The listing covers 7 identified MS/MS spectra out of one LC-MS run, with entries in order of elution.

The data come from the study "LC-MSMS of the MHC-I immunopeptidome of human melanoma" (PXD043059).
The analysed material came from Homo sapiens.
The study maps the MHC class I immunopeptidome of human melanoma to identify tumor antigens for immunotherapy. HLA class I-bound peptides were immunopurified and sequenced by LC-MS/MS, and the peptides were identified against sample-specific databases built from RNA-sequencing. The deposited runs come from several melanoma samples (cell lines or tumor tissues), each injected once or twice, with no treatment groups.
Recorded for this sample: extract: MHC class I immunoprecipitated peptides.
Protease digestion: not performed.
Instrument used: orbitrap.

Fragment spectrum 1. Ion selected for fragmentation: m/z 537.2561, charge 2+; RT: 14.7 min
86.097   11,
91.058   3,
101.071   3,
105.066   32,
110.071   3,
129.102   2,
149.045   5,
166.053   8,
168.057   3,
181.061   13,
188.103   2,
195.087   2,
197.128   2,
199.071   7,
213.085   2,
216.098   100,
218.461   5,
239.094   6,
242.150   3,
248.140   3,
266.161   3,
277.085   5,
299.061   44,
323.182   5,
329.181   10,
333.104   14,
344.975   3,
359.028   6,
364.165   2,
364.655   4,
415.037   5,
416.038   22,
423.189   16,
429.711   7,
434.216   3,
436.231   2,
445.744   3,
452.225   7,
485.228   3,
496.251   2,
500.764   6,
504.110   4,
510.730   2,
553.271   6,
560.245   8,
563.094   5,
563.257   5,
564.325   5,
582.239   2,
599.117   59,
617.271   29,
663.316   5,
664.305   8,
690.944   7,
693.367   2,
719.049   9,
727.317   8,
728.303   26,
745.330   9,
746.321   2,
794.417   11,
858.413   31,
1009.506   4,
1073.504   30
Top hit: SQIQGHKEM[Oxidation] 99%
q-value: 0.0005 | Protein: Sorting nexin-8 (SNX8, Q9Y5X2) | Protein positions: 421-429 | Order not shown by the fragments: S1-Q2, K7-E8
Annotation: 166.053: y1; 423.189: y3; 560.245: y4; 617.271: y5; 745.330: y6; 858.413: y7; 429.711: y7^2; 216.098: b2; 329.181: b3; 277.085: y2-H2O; 553.271: y5-CH4SO; 727.317: y6-H2O; 728.303: y6-NH3; 364.165: y6-H2O^2; 364.655: y6-NH3^2; 794.417: y7-CH4SO; 485.228: y8-NH3^2; 199.071: b2-NH3; 496.251: b5-H2O; 188.103: a2; 1073.504: precursor; 195.087: int. GH; 242.150: int. QI; 266.161: int. HK; 323.182: int. GHK; 436.231: int. IQGH; 452.225: int. GHKE; 86.097: imm(L/I); 101.071: imm(Q); 110.071: imm(H)

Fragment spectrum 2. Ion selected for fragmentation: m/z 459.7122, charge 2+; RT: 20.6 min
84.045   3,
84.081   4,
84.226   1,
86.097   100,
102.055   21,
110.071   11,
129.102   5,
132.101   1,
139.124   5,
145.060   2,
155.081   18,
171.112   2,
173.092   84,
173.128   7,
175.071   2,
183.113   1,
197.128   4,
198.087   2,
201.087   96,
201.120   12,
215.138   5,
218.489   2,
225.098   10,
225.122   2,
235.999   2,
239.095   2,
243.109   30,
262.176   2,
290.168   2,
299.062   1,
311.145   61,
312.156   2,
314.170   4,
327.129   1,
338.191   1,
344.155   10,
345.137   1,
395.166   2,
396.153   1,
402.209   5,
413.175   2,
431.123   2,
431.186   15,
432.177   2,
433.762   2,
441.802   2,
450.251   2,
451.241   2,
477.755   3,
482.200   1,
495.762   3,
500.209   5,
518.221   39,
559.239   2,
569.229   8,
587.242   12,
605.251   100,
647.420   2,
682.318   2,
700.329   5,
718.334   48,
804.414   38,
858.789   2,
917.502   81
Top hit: AEISSSTSH 99%
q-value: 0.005 | Protein: HMG box transcription factor BBX (BBX, Q8WY36) | Protein positions: 249-257 | Order not shown by the fragments: A1-E2, S8-H9
Annotation: 243.109: y2; 344.155: y3; 431.186: y4; 518.221: y5; 605.251: y6; 718.334: y7; 201.087: b2; 314.170: b3; 225.098: y2-H2O; 413.175: y4-H2O; 500.209: y5-H2O; 587.242: y6-H2O; 700.329: y7-H2O; 173.092: a2; 175.071: int. SS; 84.045: imm(E-H2O); 86.097: imm(L/I); 102.055: imm(E); 110.071: imm(H)

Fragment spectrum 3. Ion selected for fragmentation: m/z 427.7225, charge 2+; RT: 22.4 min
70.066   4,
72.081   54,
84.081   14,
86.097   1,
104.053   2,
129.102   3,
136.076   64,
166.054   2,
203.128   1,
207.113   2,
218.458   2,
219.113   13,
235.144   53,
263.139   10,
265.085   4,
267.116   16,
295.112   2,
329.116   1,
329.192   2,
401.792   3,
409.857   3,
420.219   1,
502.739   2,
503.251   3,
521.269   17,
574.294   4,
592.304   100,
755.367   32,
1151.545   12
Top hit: VYATRSSA 99%
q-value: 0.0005 | Protein: Vimentin (VIM, P08670) | Protein positions: 60-67 | Order not shown by the fragments: R5-A8
Annotation: 420.219: y4; 521.269: y5; 592.304: y6; 755.367: y7; 263.139: b2; 503.251: y5-H2O; 574.294: b5-NH3; 235.144: a2; 329.192: int. ATR; 72.081: imm(V); 136.076: imm(Y)

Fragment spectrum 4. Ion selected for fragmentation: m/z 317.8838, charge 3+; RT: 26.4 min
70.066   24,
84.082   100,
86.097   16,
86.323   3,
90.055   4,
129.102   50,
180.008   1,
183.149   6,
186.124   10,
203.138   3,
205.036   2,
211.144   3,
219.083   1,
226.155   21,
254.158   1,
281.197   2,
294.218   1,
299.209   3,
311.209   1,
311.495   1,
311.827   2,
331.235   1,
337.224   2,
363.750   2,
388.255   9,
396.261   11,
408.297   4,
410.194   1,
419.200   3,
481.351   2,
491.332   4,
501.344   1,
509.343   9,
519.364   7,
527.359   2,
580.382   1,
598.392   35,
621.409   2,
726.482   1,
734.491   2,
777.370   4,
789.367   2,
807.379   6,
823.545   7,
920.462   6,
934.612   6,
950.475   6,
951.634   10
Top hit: KPKPIGKLA 99%
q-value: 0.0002 | Protein: C-1-tetrahydrofolate synthase, cytoplasmic (MTHFD1, P11586) | Protein positions: 327-335 | Order not shown by the fragments: none
Annotation: 90.055: y1; 203.138: y2; 331.235: y3; 388.255: y4; 501.344: y5; 598.392: y6; 726.482: y7; 363.750: y7^2; 823.545: y8; 226.155: b2; 621.409: b6; 311.209: b6^2; 337.224: b3-NH3; 951.634: precursor; 299.209: int. IGK; 396.261: int. KPIG; 509.343: int. PIGKL; 70.066: imm(P); 84.082: imm(K-NH3); 86.097: imm(L/I)

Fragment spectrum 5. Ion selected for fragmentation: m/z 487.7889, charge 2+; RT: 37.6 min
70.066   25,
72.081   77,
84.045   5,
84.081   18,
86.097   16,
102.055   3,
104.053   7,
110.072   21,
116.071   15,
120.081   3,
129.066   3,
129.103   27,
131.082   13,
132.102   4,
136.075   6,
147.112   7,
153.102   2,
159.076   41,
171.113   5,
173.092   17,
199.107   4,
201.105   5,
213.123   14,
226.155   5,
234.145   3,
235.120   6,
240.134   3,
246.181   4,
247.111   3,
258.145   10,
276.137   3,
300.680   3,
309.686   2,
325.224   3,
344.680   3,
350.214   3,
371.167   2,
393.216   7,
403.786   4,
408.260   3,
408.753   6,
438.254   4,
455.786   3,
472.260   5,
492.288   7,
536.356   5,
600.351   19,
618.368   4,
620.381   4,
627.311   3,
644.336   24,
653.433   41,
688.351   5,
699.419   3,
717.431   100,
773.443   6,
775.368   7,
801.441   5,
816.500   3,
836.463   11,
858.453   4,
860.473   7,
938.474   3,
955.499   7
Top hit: SAVPKVM[Oxidation]KV 99%
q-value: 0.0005 | Protein: ADP-ribosylation factor-binding protein GGA1 (GGA1, Q9UJY5) | Protein positions: 562-570 | Order not shown by the fragments: S1-A2, K8-V9
Annotation: 246.181: y2; 393.216: y3; 492.288: y4; 620.381: y5; 717.431: y6; 816.500: y7; 408.753: y7^2; 159.076: b2; 258.145: b3; 653.433: y6-CH4SO; 240.134: b3-H2O; 131.082: a2; 455.786: precursor-CH4SO^2; 171.113: int. AV; 226.155: int. PK; 247.111: int. VM[Oxidation]; 276.137: int. M[Oxidation]K; 325.224: int. VPK; 472.260: int. PKVM[Oxidation]; 600.351: int. PKVM[Oxidation]K; 70.066: imm(P); 72.081: imm(V); 84.081: imm(K-NH3); 104.053: imm(M)

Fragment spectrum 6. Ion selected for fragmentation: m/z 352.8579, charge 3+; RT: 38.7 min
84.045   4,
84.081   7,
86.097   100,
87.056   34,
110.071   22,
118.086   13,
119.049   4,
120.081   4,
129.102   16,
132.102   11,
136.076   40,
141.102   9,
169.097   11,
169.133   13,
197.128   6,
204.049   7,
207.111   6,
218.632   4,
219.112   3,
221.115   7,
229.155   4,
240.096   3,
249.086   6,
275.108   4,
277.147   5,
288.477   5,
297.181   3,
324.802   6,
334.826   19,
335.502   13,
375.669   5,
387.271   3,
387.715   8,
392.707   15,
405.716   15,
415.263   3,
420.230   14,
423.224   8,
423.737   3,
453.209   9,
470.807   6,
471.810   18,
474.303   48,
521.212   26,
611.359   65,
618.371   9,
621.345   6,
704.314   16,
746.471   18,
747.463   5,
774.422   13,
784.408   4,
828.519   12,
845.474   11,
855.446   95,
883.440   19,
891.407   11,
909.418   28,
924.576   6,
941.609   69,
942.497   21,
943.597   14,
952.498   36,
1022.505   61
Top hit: NPAYHSRVL 99%
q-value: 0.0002 | Order not shown by the fragments: N1-A3, R7-V8
Annotation: 132.102: y1; 387.271: y3; 474.303: y4; 611.359: y5; 774.422: y6; 387.715: y6^2; 297.181: y5-H2O^2; 87.056: a1; 86.097: imm(L/I); 110.071: imm(H); 136.076: imm(Y)

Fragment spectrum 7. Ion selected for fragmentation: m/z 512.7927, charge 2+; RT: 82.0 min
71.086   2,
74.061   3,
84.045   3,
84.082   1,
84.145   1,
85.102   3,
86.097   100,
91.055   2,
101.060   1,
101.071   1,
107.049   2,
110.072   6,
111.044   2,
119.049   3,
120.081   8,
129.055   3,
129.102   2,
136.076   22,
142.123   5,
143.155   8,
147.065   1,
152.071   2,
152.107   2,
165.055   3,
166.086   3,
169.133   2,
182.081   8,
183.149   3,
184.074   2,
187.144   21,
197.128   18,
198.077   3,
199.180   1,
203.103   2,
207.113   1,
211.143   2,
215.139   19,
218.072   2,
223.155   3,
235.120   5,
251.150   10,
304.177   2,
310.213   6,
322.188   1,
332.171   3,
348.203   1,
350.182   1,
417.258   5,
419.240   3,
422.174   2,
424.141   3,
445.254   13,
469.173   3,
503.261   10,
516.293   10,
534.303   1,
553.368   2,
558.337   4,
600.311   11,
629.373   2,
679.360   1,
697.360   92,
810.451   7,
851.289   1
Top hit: ITIPPHLAY 90%
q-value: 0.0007 | Protein: Peptidyl-prolyl cis-trans isomerase FKBP10 (FKBP10, Q96AY3) | Protein positions: 341-349 | Order not shown by the fragments: I1-T2, H6-A8
Annotation: 182.081: y1; 503.261: y4; 600.311: y5; 697.360: y6; 810.451: y7; 215.139: b2; 197.128: b2-H2O; 310.213: b3-H2O; 187.144: a2; 183.149: int. IP-CO; 211.143: int. IP; 223.155: int. HL-CO; 235.120: int. PH; 251.150: int. HL; 322.188: int. HLA; 332.171: int. PPH; 348.203: int. PHL; 419.240: int. PHLA; 445.254: int. IPPH; 516.293: int. PPHLA; 74.061: imm(T); 86.097: imm(L/I); 110.072: imm(H); 136.076: imm(Y)